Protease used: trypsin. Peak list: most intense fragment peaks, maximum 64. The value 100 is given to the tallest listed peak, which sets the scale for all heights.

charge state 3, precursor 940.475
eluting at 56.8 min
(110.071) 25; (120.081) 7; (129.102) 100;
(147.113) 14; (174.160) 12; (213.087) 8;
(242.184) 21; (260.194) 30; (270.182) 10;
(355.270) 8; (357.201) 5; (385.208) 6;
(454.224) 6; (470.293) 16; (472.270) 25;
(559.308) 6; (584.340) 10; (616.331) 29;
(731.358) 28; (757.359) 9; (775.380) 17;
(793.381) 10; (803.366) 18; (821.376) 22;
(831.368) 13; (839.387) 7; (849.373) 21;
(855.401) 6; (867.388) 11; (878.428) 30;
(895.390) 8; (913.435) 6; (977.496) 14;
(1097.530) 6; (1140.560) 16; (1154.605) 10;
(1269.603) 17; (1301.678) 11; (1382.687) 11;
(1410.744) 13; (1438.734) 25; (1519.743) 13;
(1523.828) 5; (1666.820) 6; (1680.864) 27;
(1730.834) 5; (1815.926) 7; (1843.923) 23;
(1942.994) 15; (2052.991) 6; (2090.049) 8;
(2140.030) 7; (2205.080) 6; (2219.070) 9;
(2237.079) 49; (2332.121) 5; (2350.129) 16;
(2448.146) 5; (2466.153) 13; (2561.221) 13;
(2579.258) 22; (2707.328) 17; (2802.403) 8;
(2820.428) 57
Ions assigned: 110.071 is Imm-H; 120.081 is Imm-F; 129.102 is y1-H2O; 147.113 is y1; 242.184 is b2; 260.194 is y2; 355.270 is b3; 470.293 is b4; 472.270 is y4; 559.308 is y5; 584.340 is b5; 616.331 is y6; 1154.605 is b11; 1301.678 is b12; 1410.744 is a13; 1438.734 is b13; 1680.864 is b15; 1815.926 is a16; 1843.923 is b16; 1942.994 is b17; 2090.049 is b18; 2219.070 is y20-NH3; 2332.121 is y21-H2O; 2350.129 is y21; 2448.146 is y22-NH3; 2561.221 is y23-NH3
Proposed sequence: IKLDNPSGSLEFHLEYVFNGSPDIK (0.90)
Modified residues: none
Monoisotopic mass: 2818.4178 Da
Intensity explained: 47%